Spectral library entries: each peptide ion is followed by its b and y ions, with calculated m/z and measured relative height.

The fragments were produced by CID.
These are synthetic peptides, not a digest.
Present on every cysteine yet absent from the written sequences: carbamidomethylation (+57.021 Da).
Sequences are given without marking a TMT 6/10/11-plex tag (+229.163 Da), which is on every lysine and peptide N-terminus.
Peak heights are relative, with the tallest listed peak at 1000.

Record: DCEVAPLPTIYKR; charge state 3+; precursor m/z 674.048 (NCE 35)
804.3759|1000 [b5+]; 503.8160|960 [y6++]; 608.8844|890 [y8++]; 634.2704|580 [b3+]; 1006.6247|540 [y6+]; 733.3388|450 [b4+]
1014.5128|420 [b7+]; 923.5129|350 [b12++]; 644.4030|270 [y9++]; 505.2278|250 [b2+]; 345.1971|220 [b1+]; 909.5719|170 [y5+]
1216.7615|170 [y8+]; 695.4402|160 [y3+]; 901.4287|60 [b6+]; 404.7657|50 [y4++]; 808.5242|50 [y4+]; 1119.7087|50 [y7+]
1287.7986|50 [y9+]; 532.3768|40 [y2+]; 560.3580|40 [y7++]; 348.2237|30 [y3++]; 1212.6132|30 [b9+]; 455.2896|20 [y5++]
1325.6973|10 [b10+]

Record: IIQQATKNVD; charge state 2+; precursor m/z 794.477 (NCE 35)
727.9584|1000 [b9++]; 678.4242|780 [b8++]; 621.4027|280 [b7++]; 1245.7001|230 [y9+]; 343.2543|200 [b1+]; 876.4988|190 [y6+]
712.4555|170 [b4+]; 584.3969|160 [b3+]; 456.3383|150 [b2+]; 1132.6160|120 [y8+]; 1004.5574|110 [y7+]; 805.4617|100 [y5+]
704.4140|90 [y4+]; 783.4926|70 [b5+]; 884.5403|70 [b6+]; 502.7823|20 [y7++]

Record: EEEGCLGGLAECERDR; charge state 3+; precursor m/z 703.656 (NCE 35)
967.9247|1000 [b15++]; 746.8352|242 [y13++]; 674.3195|227 [b4+]; 875.8778|197 [y15++]; 811.3565|182 [y14++]; 834.3501|182 [b5+]
617.2980|167 [b3+]; 1061.4771|167 [b8+]; 368.1638|136 [y5++]; 488.2554|136 [b2+]; 735.3203|106 [y5+]; 910.4113|106 [b14++]
947.4341|106 [b6+]; 223.6271|91 [y3++]; 359.2128|91 [b1+]; 718.3245|91 [y12++]; 581.7671|76 [y10++]; 468.2036|61 [y7++]
553.2564|61 [y9++]; 1174.5612|61 [b9+]; 638.3091|45 [y11++]; 864.3629|45 [y6+]; 935.4000|45 [y7+]; 1004.4556|45 [b7+]
1374.6409|45 [b11+]; 1663.7141|45 [b13+]; 290.1459|30 [y2+]; 575.2896|30 [y4+]; 1245.5983|30 [b10+]; 446.2470|15 [y3+]
524.7457|15 [y8++]

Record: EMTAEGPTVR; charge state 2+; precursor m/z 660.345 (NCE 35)
529.3093|1000 [y5+]; 791.3807|830 [b5+]; 961.4772|200 [y9+]; 591.3010|160 [b3+]; 359.2128|150 [b1+]; 848.4022|150 [b6+]
490.2533|120 [b2+]; 830.4366|120 [y8+]; 729.3890|80 [y7+]; 1046.5026|80 [b8+]; 1145.5710|70 [b9+]; 472.2878|40 [y4+]
662.3381|30 [b4+]; 274.1874|20 [y2+]

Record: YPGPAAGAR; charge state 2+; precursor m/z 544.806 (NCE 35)
696.3787|1000 [y8+]; 393.2336|600 [b1+]; 914.4933|100 [b8+]; 715.3976|60 [b5+]; 786.4348|60 [b6+]; 175.1190|50 [y1+]
599.3260|30 [y7+]; 843.4562|30 [b7+]; 490.2863|20 [b2+]; 374.2146|10 [y4+]; 547.3077|10 [b3+]

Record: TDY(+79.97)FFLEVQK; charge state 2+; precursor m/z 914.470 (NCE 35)
603.4027|1000 [y3+]; 732.4453|790 [y4+]; 1225.5380|740 [b7+]; 376.2757|700 [y1+]; 504.3343|690 [y2+]; 1382.6959|640 [y8+]
446.2448|610 [b2+]; 1096.4954|530 [b6+]; 845.5294|500 [y5+]; 1324.6064|430 [b8+]; 992.5978|420 [y6+]; 983.4113|370 [b5+]
1452.6649|350 [b9+]; 836.3429|330 [b4+]; 1139.6663|300 [y7+]; 1497.7228|180 [y9+]; 331.2179|130 [b1+]; 689.2745|130 [b3+]
496.8026|30 [y6++]; 749.3651|20 [y9++]

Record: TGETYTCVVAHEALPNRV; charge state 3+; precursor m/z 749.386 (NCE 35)
824.8956|1000 [b13++]; 789.3770|840 [b12++]; 881.4376|800 [b14++]; 485.2831|640 [y4+]; 669.4042|610 [y6+]; 935.5057|580 [y8+]
798.4468|530 [y7+]; 1006.5428|410 [y9+]; 1311.6453|320 [b10+]; 724.8557|310 [b11++]; 468.2565|300 [y8++]; 598.3671|270 [y5+]
882.4406|250 [b6+]; 1141.5397|240 [b8+]; 781.3929|210 [b5+]; 1042.4713|200 [b7+]; 1240.6082|200 [b9+]; 1105.6113|190 [y10+]
618.3297|130 [b4+]; 517.2819|90 [b3+]; 553.3093|80 [y10++]; 503.7751|70 [y9++]; 865.4382|70 [y15++]; 733.3826|60 [y13++]
958.4702|50 [y17++]; 682.8588|40 [y12++]; 929.9640|40 [b15++]; 986.9854|30 [b16++]; 1204.6797|30 [y11+]; 331.2179|20 [b1+]
388.2393|20 [b2+]; 1364.7103|20 [y12+]; 602.8435|10 [y11++]

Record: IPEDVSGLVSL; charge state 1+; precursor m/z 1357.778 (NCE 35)
1139.6510|1000 [b9+]; 1040.5825|740 [b8+]; 684.3766|490 [b4+]; 1015.5306|370 [y10+]; 1226.6830|310 [b10+]; 927.4985|220 [b7+]
783.4450|170 [b5+]; 870.4770|130 [b6+]; 569.3496|50 [b3+]

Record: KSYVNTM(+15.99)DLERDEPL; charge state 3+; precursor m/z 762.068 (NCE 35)
707.3760|1000 [b8++]; 1028.5247|1000 [b13++]; 674.8061|667 [y11++]; 871.4520|667 [y7+]; 525.8210|500 [b5++]; 419.2654|333 [b3++]
468.7996|333 [b4++]; 576.3448|333 [b6++]; 724.3403|333 [y12++]; 828.4394|333 [b10++]; 964.0034|333 [b12++]; 229.1547|167 [y2+]
629.3253|167 [y5+]; 649.8625|167 [b7++]; 986.4789|167 [y8+]